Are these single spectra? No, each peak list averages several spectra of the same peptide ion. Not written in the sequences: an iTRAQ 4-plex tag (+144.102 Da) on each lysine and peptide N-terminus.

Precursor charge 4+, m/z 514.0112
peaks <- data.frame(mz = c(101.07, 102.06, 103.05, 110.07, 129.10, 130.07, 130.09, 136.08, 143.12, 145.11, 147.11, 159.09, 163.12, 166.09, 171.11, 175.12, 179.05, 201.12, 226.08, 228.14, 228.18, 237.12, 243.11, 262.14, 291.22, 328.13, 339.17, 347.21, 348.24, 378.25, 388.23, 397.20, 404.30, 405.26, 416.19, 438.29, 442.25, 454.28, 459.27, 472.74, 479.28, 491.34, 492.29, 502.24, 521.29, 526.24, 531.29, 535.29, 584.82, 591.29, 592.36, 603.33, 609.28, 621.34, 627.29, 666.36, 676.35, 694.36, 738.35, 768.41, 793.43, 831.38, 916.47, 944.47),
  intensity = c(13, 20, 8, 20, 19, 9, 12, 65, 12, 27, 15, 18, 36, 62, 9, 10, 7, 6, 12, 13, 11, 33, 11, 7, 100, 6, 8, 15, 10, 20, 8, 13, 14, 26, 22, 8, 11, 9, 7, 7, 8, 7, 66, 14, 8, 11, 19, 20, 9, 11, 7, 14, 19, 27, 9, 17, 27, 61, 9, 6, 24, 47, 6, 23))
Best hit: HDETFGLVQNFESNK (confidence 0.99)
Modified residues: only the fixed ones | Order not shown by the fragments: H1-D2, F5-G6, V8-N10
Ion assignments:
| m/z | ion |
|---|---|
| 291.22 | y1 |
| 405.26 | y2 |
| 492.29 | y3 |
| 621.34 | y4 |
| 768.41 | y5 |
| 397.20 | b2 |
| 526.24 | b3 |
| 627.29 | b4 |
| 831.38 | b6 |
| 416.19 | b6 2+ |
| 944.47 | b7 |
| 472.74 | b7 2+ |
| 388.23 | y2-NH3 |
| 603.33 | y4-H2O |
| 609.28 | b4-H2O |
| 916.47 | a7 |
| 101.07 | immonium Q |
| 102.06 | immonium E |
| 110.07 | immonium H |
| 145.11 | tag ion |

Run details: The sample was sourced from Plasmodium falciparum. Spectra were acquired by HCD fragmentation.